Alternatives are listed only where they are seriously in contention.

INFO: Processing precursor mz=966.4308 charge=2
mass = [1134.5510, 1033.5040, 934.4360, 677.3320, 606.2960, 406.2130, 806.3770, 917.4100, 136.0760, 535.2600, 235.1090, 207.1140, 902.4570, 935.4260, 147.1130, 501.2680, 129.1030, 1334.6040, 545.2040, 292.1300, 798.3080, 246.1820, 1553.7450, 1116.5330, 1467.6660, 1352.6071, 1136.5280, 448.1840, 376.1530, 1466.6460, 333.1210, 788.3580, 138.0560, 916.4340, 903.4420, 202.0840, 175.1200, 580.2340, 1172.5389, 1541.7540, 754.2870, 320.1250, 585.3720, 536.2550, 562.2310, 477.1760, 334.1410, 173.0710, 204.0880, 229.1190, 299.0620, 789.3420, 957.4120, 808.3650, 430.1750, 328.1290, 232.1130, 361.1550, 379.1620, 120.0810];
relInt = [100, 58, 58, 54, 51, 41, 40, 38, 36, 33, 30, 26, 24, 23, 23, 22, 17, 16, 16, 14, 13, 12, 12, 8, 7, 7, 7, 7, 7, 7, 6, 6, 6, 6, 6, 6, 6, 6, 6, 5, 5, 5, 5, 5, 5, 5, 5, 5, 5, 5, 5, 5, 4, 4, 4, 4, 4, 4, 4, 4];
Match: YAGSSNW(diox)TVQEAAEC(cam)VK
Reliability: high
Could also be: n/a
Modified residues: dioxidation on W7 and carbamidomethylation on C15 | Molecular formula: C81H122N22O31S | Calculated monoisotopic mass: 1930.8367 Da | Mass error: +5.3 ppm | Matched intensity: 78% | Residues the ladder does not order: Y1-A2
Peaks accounted for:
ion	m/z
y1-H2O	129.1030
Y immonium	136.0760
y1	147.1130
internal SN	202.0840
a2	207.1140
b2	235.1090
y2	246.1820
b3	292.1300
internal W(diox)T	320.1250
internal NW(diox)	333.1210
b4-H2O	361.1550
b4	379.1620
y3	406.2130
b5-H2O	448.1840
y4	535.2600
b6-H2O	562.2310
b6	580.2340
y5	606.2960
y6	677.3320
y7-H2O	788.3580
y7-NH3	789.3420
b7	798.3080
y7	806.3770
y8-H2O	916.4340
y8-NH3	917.4100
y8	934.4360
precursor-H2O^2	957.4120
y9	1033.5040
y10-H2O	1116.5330
y10	1134.5510
y11-H2O	1334.6040
y11	1352.6071
y12	1466.6460

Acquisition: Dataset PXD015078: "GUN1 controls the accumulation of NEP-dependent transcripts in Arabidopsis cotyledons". The sample was prepared from Arabidopsis thaliana. Experimental condition: strain: Col-0; genotype: wild type; material: seedlings (cotyledons); treatment: none (no lincomycin); time: 6 days after sowing; extract: soluble protein fraction. Proteins were digested with trypsin. Run on Q Exactive.